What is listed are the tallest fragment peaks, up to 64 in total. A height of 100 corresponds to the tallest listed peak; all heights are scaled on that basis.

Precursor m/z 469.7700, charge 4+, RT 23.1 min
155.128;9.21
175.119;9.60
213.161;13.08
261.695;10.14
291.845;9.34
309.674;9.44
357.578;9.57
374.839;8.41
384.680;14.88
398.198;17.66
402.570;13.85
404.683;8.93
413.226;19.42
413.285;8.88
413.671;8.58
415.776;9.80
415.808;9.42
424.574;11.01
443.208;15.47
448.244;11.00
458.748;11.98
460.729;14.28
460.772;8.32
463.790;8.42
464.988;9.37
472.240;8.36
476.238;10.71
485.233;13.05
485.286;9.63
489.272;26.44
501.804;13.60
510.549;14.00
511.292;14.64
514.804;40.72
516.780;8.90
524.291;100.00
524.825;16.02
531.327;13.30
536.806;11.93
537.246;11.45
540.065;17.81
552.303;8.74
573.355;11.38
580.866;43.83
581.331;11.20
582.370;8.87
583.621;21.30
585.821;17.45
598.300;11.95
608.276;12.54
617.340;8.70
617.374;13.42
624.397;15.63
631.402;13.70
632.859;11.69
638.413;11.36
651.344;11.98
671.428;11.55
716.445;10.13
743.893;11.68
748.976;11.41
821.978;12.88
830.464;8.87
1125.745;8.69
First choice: unknown

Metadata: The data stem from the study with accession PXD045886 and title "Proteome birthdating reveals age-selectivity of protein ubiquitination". Species: Homo sapiens. Conditions of this sample: treatment: vehicle (DMSO). The peptides result from digestion with trypsin. Measured on Orbitrap Fusion Lumos (HCD).